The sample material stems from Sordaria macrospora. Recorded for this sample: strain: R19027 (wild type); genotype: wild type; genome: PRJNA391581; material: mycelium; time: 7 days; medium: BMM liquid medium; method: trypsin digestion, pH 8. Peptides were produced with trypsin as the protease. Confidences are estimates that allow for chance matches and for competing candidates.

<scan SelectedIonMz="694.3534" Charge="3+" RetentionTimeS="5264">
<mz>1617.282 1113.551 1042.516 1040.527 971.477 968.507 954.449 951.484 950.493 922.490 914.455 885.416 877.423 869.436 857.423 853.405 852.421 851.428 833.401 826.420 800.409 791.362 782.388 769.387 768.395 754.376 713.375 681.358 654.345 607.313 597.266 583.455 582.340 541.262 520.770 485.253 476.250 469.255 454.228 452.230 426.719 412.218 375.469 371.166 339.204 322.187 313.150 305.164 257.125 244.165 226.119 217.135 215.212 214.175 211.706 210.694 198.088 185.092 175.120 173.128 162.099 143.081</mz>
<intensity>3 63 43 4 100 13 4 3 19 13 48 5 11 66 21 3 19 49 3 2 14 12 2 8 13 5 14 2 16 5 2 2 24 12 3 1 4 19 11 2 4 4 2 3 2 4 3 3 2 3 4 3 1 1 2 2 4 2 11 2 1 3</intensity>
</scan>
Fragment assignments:
y_1 +R 175.120
y_2 +F 322.187
y_3 +F 469.255
y_4 +L 582.340
y_5 +M 713.375
y_6 +S 800.409
y_8 +GG 914.455
y_9 +G 971.477
y_10 +A 1042.516
y_11 +A 1113.551
b_2 +SP 185.092
b_3 +Q 313.150
b_5 +LD 541.262
b_6 +I 654.345
b_7 +N 768.395
b_8 +T 869.436
b_9 +V 968.507
y_2-NH3 305.164
y_3-NH3 452.230
y_9-NH3 954.449
b_8-H2O 851.428
b_9-H2O 950.493
b_9-NH3 951.484
AA internal 143.081
PQ internal 226.119
AAGG internal 257.125
PQL internal 339.204
PQLD internal 454.228
PQLDIN internal 681.358
Putative peptide: SPQLDINTVAAGGGSMLFFR
ID confidence: very high
Modified residues: none; Calculated monoisotopic mass: 2080.0412 Da; Share of listed intensity explained: 78%; Bond coverage: 16 of 19; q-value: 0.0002; Protein match: 5-oxoprolinase (SMACR_03136, A0A8S8ZXX1); Position in protein: 375-394; Protein's organism: Sordaria macrospora; Neutral mass: 2080.038 Da; Peptide ends: one end was not made by the enzyme; Order not shown by the fragments: S1-P2, L4-D5